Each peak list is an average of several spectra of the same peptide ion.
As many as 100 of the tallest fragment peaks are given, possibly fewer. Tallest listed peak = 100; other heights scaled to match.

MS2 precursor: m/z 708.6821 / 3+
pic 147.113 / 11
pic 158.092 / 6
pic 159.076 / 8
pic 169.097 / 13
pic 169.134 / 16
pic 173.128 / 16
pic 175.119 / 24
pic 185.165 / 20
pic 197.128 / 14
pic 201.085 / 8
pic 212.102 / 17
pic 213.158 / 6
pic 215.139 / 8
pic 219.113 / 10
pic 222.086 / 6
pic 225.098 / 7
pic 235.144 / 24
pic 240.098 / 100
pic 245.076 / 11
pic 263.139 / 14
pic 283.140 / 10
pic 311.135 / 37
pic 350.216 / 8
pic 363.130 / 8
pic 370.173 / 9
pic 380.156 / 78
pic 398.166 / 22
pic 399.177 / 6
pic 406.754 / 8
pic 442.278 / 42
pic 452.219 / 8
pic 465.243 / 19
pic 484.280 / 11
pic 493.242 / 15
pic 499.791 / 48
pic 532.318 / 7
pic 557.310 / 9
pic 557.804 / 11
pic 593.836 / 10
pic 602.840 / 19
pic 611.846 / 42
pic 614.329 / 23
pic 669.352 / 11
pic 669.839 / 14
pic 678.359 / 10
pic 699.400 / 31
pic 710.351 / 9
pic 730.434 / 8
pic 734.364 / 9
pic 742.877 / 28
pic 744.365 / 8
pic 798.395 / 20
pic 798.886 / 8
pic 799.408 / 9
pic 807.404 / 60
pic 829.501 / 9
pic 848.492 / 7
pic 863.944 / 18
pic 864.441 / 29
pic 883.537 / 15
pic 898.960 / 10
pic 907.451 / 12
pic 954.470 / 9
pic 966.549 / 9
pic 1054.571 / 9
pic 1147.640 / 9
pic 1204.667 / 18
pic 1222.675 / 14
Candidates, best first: {"Q[-17.0265]QASLEEQNN[+0.9840]DALSPAIRR": "95%"}
Calculated monoisotopic mass: 2123.0243 Da | Protein match: Dihydrolipoyllysine-residue succinyltransferase component of 2-oxoglutarate dehydrogenase complex (sucB, P0AFG6) | Protein's organism: Escherichia coli | Order not fixed by the main ion series: Q1-Q2, S14-R18
What each peak is: 240.098: b2+, 380.156: b4-H2O+, 807.404: y14++, 499.791: y9++, 442.278: y8++, 311.135: b3+, 864.441: y15++ isotope, 742.877: y13++, 175.119: y1+, 614.329: y11++, 398.166: b4+, 798.395: y14-H2O++, 863.944: y15++, 212.102: a2+, 493.242: b5-H2O+, 883.537: y8+, 669.839: y12-NH3++, 169.097: internal PA, 907.451: y16++, 557.804: y10++ isotope, 669.352: y12-H2O++, 678.359: y12++, 283.140: a3+, 898.960: y16-NH3++, 734.364: y13-NH3++, 370.173: a4+, 557.310: y10++, 406.754: y7++, 159.076: internal AS, 350.216: y6++, 798.886: y14-NH3++, 222.086: b2-H2O+, 158.092: y1-NH3+

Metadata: The origin of the sample is Escherichia coli. MS2 fragmentation method: HCD.